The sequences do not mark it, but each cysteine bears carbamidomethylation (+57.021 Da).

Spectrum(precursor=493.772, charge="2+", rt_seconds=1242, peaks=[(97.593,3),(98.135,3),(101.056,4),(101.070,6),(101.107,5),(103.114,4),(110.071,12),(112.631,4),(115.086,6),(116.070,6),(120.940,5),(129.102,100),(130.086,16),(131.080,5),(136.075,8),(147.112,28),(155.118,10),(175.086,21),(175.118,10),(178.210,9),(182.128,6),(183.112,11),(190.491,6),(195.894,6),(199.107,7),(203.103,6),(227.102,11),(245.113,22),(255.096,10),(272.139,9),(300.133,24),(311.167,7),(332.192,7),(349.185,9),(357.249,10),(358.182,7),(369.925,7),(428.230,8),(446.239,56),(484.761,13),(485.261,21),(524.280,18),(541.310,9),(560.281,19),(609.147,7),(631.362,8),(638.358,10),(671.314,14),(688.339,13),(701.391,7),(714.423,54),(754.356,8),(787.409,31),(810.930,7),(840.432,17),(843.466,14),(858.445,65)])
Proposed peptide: KAVQNPW(+15.99)K (prob. 90%)
Modifications: oxidation on W7
Bond coverage: 7 of 7
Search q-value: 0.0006
Protein: Cytochrome-c oxidase (Fjoh_1641, A5FJE4)
Location: 537-544
Organism: Flavobacterium johnsoniae
Order not shown by the fragments: none
Ions assigned:
y1-H2O: 129.102
y7: 858.445
y3: 446.239
y6: 787.409
y1: 147.112
internal PW(+15.99): 300.133
precursor-NH3++: 485.261
y4: 560.281
b5-NH3: 524.280
b7: 840.432
y1-NH3: 130.086
y5-NH3: 671.314
y5: 688.339
b2-NH3: 183.112
b6: 638.358
internal PW(+15.99)-CO: 272.139
y2: 349.185
b5: 541.310
y3-H2O: 428.230
b6-NH3++: 311.167
immonium Q: 101.070
b2-H2O: 182.128
a1: 101.107

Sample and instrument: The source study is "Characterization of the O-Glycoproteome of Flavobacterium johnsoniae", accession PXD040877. Species sampled: Flavobacterium johnsoniae UW101. Conditions of this sample: strain: UW101; extract: SDS-PAGE gel bands, trypsin digest. Protease for the digest: trypsin. Spectra from Orbitrap Fusion Lumos.